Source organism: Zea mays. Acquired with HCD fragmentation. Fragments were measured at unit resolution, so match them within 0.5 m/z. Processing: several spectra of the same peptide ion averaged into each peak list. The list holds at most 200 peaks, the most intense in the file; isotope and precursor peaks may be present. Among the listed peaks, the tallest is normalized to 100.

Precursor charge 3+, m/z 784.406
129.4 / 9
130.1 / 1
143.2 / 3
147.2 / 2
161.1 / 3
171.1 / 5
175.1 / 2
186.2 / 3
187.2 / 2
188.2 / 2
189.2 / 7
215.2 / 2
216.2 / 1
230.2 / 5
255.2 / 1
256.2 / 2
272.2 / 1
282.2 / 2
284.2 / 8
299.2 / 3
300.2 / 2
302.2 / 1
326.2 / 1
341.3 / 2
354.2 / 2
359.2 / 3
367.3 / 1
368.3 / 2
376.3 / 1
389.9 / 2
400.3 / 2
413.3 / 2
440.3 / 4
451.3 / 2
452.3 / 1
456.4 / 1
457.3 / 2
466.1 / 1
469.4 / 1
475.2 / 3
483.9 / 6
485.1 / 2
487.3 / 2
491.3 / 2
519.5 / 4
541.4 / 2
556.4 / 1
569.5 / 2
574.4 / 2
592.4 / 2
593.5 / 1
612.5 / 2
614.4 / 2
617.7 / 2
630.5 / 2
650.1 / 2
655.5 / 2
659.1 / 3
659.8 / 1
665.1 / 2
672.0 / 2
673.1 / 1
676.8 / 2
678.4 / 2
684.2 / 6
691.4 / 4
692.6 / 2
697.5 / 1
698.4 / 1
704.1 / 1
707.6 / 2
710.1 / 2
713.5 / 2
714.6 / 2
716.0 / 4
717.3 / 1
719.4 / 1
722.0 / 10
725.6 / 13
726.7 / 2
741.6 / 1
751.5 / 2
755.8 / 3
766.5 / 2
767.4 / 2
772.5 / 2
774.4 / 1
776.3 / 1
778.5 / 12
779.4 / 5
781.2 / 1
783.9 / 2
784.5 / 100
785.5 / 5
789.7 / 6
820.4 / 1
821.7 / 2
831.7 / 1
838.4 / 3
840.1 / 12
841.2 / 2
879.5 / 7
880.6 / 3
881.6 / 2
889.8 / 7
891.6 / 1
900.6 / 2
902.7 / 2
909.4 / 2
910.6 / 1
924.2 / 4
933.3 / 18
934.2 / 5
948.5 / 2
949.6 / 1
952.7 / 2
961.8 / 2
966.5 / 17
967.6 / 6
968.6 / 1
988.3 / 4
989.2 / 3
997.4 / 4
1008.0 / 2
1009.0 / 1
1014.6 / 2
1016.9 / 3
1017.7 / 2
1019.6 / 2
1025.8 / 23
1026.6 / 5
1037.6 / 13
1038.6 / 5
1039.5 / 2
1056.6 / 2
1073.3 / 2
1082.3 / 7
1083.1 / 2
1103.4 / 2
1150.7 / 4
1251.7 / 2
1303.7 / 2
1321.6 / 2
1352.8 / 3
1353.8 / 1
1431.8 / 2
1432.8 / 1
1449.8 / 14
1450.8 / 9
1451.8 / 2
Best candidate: STLGQSVTKPTTLASTSSERGDK
Match probability: 99%
Modified residues: none
Elemental formula: C96H167N29O39
Calculated monoisotopic mass: 2350.1976 Da
Order taken from the database: T16-S17, S18-D22
Annotated peaks: 147.2 y1, 691.4 y6, 879.5 y8, 440.3 y8 2+, 966.5 y9, 1037.6 y10, 519.5 y10 2+, 1150.7 y11, 1251.7 y12, 1352.8 y13, 1449.8 y14, 725.6 y14 2+, 789.7 y15 2+, 840.1 y16 2+, 889.8 y17 2+, 933.3 y18 2+, 997.4 y19 2+, 1025.8 y20 2+, 1082.3 y21 2+, 722.0 y21 3+, 755.8 y22 3+, 189.2 b2, 359.2 b4, 487.3 b5, 574.4 b6, 774.4 b8, 902.7 b9, 1103.4 b22 2+, 457.3 y4-H2O, 948.5 y9-H2O, 1019.6 y10-H2O, 924.2 y18-H2O 2+, 1073.3 y21-H2O 2+, 171.1 b2-H2O, 284.2 b3-H2O, 341.3 b4-H2O, 469.4 b5-H2O, 655.5 b7-H2O, 692.6 y6 isotope, 967.6 y9 isotope, 1038.6 y10 isotope, 1353.8 y13 isotope, 1450.8 y14 isotope